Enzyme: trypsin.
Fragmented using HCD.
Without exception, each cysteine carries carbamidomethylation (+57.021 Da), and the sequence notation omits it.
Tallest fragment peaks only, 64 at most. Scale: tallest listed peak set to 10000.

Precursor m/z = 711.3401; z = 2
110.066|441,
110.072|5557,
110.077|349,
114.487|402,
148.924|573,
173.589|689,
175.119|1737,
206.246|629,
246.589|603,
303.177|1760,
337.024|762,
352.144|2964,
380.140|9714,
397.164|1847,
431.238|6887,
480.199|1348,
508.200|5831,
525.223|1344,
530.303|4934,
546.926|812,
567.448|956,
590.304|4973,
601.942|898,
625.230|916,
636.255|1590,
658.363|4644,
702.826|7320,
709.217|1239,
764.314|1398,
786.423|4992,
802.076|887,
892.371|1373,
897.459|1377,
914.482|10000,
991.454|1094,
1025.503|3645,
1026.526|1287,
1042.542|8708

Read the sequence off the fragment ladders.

Converting the precursor at m/z 711.3401 (2+) to neutral mass gives 1420.666 Da.

y ions in order from the C-terminus, measured from water plus a proton (19.018):
y1 175.119: +156.101 = R
y2 303.177: +128.058 = Q
y3 431.238: +128.061 = Q
y4 530.303: +99.065 = V
y5 658.363: +128.060 = Q
y6 786.423: +128.060 = Q
y7 914.482: +128.059 = Q
y8 1042.542: +128.060 = Q
How far from the last y ion to MH+? 379.13 = residues left unassigned

b fragments, read from the N-terminus, starting with one proton (1.007):
b? 380.140: +379.133 = residues left unassigned
b? 508.200: +128.060 = Q
b? 636.255: +128.055 = Q
b? 764.314: +128.059 = Q
b? 892.371: +128.057 = Q
b? 991.454: +99.083 = V
MH+ - H2O - last b ion: 412.21 = residues left unassigned

Partial sequence: (379.133 Da)QQQQVQQR.

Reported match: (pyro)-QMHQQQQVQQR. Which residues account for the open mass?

- (pyro)-QMH: calculated 379.131, observed 379.133
Its calculated mass is 1420.663 Da, and the precursor gives 1420.666.

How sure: confident
Matched peaks: 914.482 [y7], 380.140 [b3], 1042.542 [y8], 702.826 [p-17^2+], 431.238 [y3], 508.200 [b4], 110.072 [imm. H], 786.423 [y6], 590.304 [y9^2+], 530.303 [y4], 658.363 [y5], 1025.503 [y8-17], 352.144 [a3], 397.164 [internal MHQ], 303.177 [y2], 175.119 [y1], 636.255 [b5], 764.314 [b6], 897.459 [y7-17], 892.371 [b7], 525.223 [internal MHQQ], 991.454 [b8]